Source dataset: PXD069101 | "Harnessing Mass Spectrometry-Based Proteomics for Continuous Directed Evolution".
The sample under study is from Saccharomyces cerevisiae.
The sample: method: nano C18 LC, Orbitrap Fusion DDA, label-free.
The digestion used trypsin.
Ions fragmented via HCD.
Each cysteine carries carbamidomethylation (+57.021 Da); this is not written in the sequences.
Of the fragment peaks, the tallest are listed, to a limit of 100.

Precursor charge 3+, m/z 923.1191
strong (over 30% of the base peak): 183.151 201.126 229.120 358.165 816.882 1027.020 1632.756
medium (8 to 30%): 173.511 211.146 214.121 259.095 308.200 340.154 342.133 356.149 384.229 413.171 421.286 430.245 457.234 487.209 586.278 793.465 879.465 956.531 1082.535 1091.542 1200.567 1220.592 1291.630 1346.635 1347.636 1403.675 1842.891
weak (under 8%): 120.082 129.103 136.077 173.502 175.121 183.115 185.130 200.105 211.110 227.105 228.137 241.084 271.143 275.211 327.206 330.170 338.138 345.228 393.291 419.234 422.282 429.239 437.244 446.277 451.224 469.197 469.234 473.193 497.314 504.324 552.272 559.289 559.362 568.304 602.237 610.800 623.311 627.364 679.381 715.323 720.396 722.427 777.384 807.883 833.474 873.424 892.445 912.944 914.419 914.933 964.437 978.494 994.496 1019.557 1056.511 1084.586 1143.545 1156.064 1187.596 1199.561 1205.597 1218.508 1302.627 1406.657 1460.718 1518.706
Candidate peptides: {"DIEVEEPIPLPEDAPEDAEQEFKK": "99%"}
Elemental formula: C122H187N27O46; Calculated mass: 2766.3124 Da; Species: Saccharomyces cerevisiae; Neutral mass: 2766.335 Da
Marked peaks: 120.082: immonium F; 129.103: y1-H2O; 183.151: int. PI-CO; 201.126: a2; 211.110: b2-H2O; 211.146: int. PI; 227.105: int. EP; 229.120: b2; 241.084: int. EE-H2O; 259.095: int. EE; 275.211: y2; 308.200: int. PIP; 330.170: a3; 338.138: int. EEP-H2O; 340.154: b3-H2O; 342.133: int. PED; 356.149: int. EEP; 358.165: b3; 413.171: int. PEDA; 421.286: int. PIPL; 422.282: y3; 429.239: a4; 437.244: int. EPIP; 457.234: b4; 469.234: int. EEPI; 487.209: int. EVEE; 552.272: int. PLPED; 586.278: b5; 610.800: y10++; 623.311: int. PLPEDA; 679.381: y5; 715.323: b6; 807.883: y14-H2O++; 816.882: y14++; 873.424: y15++; 879.465: y7; 912.944: y16-H2O++; 978.494: y17++; 994.496: y8; 1027.020: y18++; 1082.535: y19-H2O++; 1091.542: y19++; 1156.064: y20++; 1205.597: y21++; 1220.592: y10; 1291.630: y11; 1406.657: y12; 1632.756: y14; 1842.891: y16